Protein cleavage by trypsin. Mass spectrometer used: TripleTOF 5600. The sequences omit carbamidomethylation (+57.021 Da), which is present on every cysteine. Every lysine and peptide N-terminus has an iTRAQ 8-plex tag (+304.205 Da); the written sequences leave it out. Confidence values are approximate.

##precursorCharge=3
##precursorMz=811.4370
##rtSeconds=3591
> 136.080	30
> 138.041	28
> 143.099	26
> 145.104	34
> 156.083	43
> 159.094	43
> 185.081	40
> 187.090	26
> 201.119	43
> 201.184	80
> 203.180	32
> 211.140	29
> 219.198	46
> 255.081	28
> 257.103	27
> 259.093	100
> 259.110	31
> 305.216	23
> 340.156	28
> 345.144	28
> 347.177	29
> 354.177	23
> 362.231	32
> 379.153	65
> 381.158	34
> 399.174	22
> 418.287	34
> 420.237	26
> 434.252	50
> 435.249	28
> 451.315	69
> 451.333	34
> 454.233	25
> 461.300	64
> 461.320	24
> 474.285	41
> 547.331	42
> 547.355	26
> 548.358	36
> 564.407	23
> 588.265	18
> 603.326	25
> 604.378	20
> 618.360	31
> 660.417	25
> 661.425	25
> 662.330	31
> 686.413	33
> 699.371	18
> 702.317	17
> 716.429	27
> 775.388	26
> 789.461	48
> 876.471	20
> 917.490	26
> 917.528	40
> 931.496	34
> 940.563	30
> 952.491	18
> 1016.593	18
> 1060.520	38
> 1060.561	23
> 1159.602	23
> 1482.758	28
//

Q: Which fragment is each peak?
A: 159.094 = immonium W, 434.252 = b1, 474.285 = y3, 547.331 = b2, 603.326 = y4, 660.417 = b3, 699.371 = y5-NH3, 789.461 = b4, 917.528 = b5, 931.496 = y7, 1016.593 = b6, 1060.561 = y8, 1159.602 = y9

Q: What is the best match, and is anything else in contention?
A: EILEQVQEVESQLEWLR
How sure: 99%
Not ruled out: none